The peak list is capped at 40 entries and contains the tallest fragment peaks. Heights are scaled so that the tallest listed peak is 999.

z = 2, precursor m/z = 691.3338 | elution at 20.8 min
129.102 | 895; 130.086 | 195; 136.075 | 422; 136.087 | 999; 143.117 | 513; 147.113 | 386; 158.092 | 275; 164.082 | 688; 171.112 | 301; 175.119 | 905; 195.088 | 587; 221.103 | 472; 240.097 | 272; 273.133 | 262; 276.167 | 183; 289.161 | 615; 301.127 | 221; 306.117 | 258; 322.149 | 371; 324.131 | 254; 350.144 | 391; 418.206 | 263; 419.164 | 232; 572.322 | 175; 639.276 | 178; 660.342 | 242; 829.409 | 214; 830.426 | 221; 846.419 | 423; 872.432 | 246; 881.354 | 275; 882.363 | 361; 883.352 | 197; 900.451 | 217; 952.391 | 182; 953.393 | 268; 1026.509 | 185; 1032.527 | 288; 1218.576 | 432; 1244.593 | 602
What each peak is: y1 +R = 175.119, y2 +N = 289.161, y3 +E = 418.206, y5 +NK = 660.342, y6 +W = 846.419, y8 +SV = 1032.527, y10 +GE = 1218.576, b1 +[Delta:H(2)C(2)]-H = 164.082, b2 +G = 221.103, b3 +E = 350.144, y1-NH3 = 158.092, b4-H2O = 419.164, a1 = 136.087, a3 = 322.149, int WN-CO = 273.133, int WN = 301.127
Suggested sequence: [Delta:H(2)C(2)]-HGESVWNKENR
Conf.: 90%
Modifications: an acetaldehyde adduct on the N-terminus
Theoretical neutral mass: 1380.6535 Da
Error: -0.3 ppm
Share of listed intensity explained: 48%
Order taken from the database: S4-V5, N7-K8

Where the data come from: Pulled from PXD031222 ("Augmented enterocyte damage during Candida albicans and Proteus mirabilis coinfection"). Species listed for the study: Candida albicans and Proteus mirabilis HI4320. Sample details: strain: HI4320; medium: KBM cell culture medium; treatment: none (unconditioned medium); time: 5 h. Peptides were produced with trypsin as the protease. The spectra were recorded on Q Exactive HF.